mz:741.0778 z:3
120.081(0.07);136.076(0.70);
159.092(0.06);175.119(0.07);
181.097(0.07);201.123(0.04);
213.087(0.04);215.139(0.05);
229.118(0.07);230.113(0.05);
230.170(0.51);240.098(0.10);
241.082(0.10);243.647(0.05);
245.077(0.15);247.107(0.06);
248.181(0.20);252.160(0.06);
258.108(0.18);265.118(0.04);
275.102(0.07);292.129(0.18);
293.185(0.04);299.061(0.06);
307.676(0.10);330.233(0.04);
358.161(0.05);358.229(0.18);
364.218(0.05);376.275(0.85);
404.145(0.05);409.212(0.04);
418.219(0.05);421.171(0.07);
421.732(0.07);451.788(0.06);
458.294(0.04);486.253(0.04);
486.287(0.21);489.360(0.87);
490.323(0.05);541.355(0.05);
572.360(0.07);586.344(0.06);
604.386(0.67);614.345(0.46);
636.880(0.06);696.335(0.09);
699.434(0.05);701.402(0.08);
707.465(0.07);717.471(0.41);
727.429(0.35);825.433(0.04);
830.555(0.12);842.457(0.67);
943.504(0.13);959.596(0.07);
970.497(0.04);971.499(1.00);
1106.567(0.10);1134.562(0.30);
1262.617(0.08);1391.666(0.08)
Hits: {"[+229.1629]-QQQLDEYQELLDIK[+229.1629]": "99%"}
Mass error: +3.2 ppm | Bond coverage: 13 of 13 | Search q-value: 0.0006 | Organism: Homo sapiens | Termini: one end was not made by the enzyme
Marked peaks:
376.275,y1+
489.360,y2+
604.386,y3+
717.471,y4+
830.555,y5+
959.596,y6+
358.229,b1+
486.287,b2+
614.345,b3+
727.429,b4+
842.457,b5+
971.499,b6+
1134.562,b7+
1262.617,b8+
1391.666,b9+
825.433,b5-NH3+
330.233,a1+
458.294,a2+
699.434,a4+
943.504,a6+
1106.567,a7+
201.123,internal-LD-CO
229.118,internal-LD
230.113,internal-QE-CO
240.098,internal-QE-H2O
245.077,internal-DE
258.108,internal-QE
292.129,internal-YQ
358.161,internal-LDE
421.171,internal-EYQ
136.076,imm. Y
230.170,intact tag

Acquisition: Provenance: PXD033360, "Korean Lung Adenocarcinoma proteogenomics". Biological source: Homo sapiens. Recorded for this sample: material: lung tissue; clinical group: never-smoker lung adenocarcinoma without EGFR or ALK alteration; extract: tryptic peptides, high-pH reversed-phase fraction, global proteome; fraction: 4. Peptides were produced with trypsin as the protease. Spectra were recorded on Q Exactive using HCD fragmentation.